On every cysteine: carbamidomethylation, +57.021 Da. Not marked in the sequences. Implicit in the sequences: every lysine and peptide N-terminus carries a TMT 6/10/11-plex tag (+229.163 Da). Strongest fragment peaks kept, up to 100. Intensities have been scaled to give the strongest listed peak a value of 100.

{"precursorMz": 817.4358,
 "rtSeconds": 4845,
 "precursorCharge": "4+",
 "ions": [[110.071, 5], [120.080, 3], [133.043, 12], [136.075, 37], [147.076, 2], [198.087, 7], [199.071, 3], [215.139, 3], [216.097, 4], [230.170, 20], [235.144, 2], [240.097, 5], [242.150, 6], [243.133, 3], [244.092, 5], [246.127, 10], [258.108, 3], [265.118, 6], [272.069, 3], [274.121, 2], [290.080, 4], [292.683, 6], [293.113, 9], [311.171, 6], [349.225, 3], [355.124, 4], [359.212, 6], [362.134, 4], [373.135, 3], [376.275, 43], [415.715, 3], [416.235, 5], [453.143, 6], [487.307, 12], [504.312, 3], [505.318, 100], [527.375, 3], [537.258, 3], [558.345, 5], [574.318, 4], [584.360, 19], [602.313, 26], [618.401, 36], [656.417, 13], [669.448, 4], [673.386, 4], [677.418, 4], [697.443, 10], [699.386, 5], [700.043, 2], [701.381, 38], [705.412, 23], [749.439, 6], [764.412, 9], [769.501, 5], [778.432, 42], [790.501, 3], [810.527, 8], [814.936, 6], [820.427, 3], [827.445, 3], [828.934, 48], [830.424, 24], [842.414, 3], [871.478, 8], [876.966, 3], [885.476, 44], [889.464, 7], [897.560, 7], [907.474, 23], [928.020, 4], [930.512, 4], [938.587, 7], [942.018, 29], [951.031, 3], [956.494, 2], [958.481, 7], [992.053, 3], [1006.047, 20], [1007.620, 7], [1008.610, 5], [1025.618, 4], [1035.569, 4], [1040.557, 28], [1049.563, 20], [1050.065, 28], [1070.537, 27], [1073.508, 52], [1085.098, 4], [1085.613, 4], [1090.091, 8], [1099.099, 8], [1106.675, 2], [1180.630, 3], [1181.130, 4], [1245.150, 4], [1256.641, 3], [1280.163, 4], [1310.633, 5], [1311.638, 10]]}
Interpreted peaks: 376.275 = y_1 +K, 505.318 = y_2 +E, 618.401 = y_3 +I, 778.432 = y_4 +C, 907.474 = y_5 +E, 1070.537 = y_6 +Y, 1256.641 = y_8 +SV, 359.212 = b_1 +E, 416.235 = b_2 +G, 602.313 = b_3 +W, 701.381 = b_4 +V, 830.424 = b_5 +E, 958.481 = b_6 +Q, 1073.508 = b_7 +D, 764.412 = b_9²⁺ +PK, 828.934 = b_10²⁺ +E, 885.476 = b_11²⁺ +I, 942.018 = b_12²⁺ +L, 1006.047 = b_13²⁺ +Q, 1049.563 = b_14²⁺ +S, 1099.099 = b_15²⁺ +V, 1180.630 = b_16²⁺ +Y, 1245.150 = b_17²⁺ +E, 487.307 = y_2-H2O, 889.464 = y_5-H2O, 820.427 = b_10-NH3²⁺, 876.966 = b_11-NH3²⁺, 1040.557 = b_14-H2O²⁺, 1090.091 = b_15-H2O²⁺, 574.318 = a_3, 673.386 = a_4, 198.087 = internal-QS-H2O, 215.139 = internal-EI-CO, 216.097 = internal-QS, 240.097 = internal-EQ-H2O, 242.150 = internal-LQ, 243.133 = internal-EI, 244.092 = internal-QD, 246.127 = internal-CI-CO, 258.108 = internal-EQ, 265.118 = internal-YE-CO, 272.069 = internal-EC-H2O, 274.121 = internal-CI, 290.080 = internal-EC, 293.113 = internal-YE, 355.124 = internal-EQD-H2O, 373.135 = internal-EQD, 453.143 = internal-YEC, 584.360 = internal-PKE, 697.443 = internal-PKEI, 699.386 = internal-DPKE, 810.527 = internal-PKEIL, 938.587 = internal-PKEILQ, 133.043 = imm C(cam), 136.075 = imm Y, 230.170 = tag ion, 1050.065 = b_14²⁺ M+1, 1181.130 = b_16²⁺ M+1
Match: EGWVEQDPKEILQSVYECIEK, secure
PTMs: only the fixed ones; Elemental formula: C138[13C]12H235N30[15N]3O45S; Mass error: -0.3 ppm; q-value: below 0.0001; Protein: Glycerol kinase (Gk, Q64516); Organism: Mus musculus
Likely co-fragmented peptide: ALLELQLEPEELYQTFQR [z=3] - 527.375 = b_3, 656.417 = b_4, 769.501 = b_5, 842.414 = y_6, 897.560 = b_6, 1310.633 = y_10

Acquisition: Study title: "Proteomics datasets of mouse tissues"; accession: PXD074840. Taxon: Mus musculus. Protein cleavage by trypsin. Measured on Orbitrap Exploris 240 (HCD).